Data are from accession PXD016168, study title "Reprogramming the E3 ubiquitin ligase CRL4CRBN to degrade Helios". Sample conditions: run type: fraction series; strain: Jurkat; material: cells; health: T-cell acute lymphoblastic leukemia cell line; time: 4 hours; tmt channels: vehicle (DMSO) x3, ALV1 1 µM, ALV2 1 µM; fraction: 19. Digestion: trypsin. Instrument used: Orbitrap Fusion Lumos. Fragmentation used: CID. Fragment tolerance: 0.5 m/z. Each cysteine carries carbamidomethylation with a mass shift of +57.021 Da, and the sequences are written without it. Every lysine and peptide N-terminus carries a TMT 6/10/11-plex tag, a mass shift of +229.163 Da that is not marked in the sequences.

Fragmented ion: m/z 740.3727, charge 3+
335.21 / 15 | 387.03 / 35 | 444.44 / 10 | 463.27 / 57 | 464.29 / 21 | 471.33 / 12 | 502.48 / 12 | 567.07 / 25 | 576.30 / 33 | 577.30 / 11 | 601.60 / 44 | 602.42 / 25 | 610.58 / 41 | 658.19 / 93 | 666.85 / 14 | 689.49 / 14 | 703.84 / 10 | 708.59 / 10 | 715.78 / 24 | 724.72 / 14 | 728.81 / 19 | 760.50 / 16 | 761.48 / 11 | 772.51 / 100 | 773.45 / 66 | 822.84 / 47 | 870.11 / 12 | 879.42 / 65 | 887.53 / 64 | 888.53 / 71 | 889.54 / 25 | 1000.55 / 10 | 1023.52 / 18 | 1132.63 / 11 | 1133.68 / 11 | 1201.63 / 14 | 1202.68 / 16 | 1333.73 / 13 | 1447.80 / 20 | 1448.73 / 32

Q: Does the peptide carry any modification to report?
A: Negative.

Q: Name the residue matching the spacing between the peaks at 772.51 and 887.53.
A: With a residue mass of 115.03, aspartate (D) matches the gap of 115.02.

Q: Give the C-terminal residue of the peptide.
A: Arginine [R].

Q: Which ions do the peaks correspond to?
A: 335.21 y2 +CR, 463.27 y3 +Q, 576.30 y4 +I, 772.51 y6 +PV, 387.03 y6++, 887.53 y7 +D, 444.44 y7++, 1000.55 y8 +L, 471.33 b3 +AGI, 689.49 b5 +MS, 760.50 b6 +A, 888.53 b7 +Q, 502.48 b8++ +D, 1132.63 b9 +E, 567.07 b9++, 610.58 b10++ +S, 1447.80 b12 +LD, 724.72 b12++, 822.84 b14++ +PV, 879.42 b15++ +I, 1201.63 b10-H2O, 601.60 b10-H2O++, 658.19 b11-H2O++, 870.11 b15-H2O++, 464.29 y3 13C, 577.30 y4 13C, 889.54 b7 13C

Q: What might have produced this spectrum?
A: AGIMSAQDESLDPVIQCR
Chance of being right: 99%
Alternative assignments: none close

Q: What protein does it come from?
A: Homologous recombination OB-fold protein (HROB, Q8N3J3), residues 220 to 237.